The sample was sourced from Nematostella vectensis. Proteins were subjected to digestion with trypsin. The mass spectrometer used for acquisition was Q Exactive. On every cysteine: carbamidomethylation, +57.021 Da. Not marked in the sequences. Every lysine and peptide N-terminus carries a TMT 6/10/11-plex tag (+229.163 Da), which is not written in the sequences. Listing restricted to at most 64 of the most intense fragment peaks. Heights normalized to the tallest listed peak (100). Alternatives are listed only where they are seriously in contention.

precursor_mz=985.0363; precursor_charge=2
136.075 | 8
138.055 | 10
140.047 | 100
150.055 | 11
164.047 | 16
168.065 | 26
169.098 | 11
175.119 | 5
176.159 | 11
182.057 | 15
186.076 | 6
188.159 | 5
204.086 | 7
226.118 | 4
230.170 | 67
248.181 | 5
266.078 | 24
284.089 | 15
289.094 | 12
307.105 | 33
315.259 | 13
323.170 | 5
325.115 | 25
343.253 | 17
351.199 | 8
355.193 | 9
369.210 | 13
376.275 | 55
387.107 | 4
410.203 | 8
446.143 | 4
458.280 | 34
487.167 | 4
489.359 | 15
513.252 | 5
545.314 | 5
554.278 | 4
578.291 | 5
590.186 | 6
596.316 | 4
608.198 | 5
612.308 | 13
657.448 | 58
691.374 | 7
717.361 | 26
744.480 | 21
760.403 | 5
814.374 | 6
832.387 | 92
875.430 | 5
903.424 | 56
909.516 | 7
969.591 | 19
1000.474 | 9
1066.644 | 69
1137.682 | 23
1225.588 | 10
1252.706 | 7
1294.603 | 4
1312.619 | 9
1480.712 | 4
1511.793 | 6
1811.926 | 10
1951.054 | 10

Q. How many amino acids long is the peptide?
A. Length: 15 residues.

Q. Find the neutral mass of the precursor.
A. From (m/z − 1.00728) × 2 we get 1968.058 Da.

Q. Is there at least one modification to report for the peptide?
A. No modification to report.

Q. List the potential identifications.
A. IDSGDDAPPQSPAIK, near certain

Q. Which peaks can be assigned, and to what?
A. 169.098 internal-AP, 226.118 internal-PQ, 230.170 whole tag, 315.259 a1, 323.170 internal-PPQ, 343.253 b1, 369.210 internal-SPAI, 376.275 y1, 410.203 internal-PPQS, 458.280 b2, 489.359 y2, 545.314 b3, 578.291 internal-PPQSPA, 657.448 y4, 717.361 b5, 744.480 y5, 814.374 b6-18, 832.387 b6, 875.430 a7, 903.424 b7, 969.591 y7, 1000.474 b8, 1066.644 y8, 1137.682 y9, 1225.588 b10, 1252.706 y10, 1294.603 b11-18, 1312.619 b11, 1480.712 b13, 1511.793 y13

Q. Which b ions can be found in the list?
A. b1, b2, b3, b5, b6, b7, b8, b10, b11 and b13.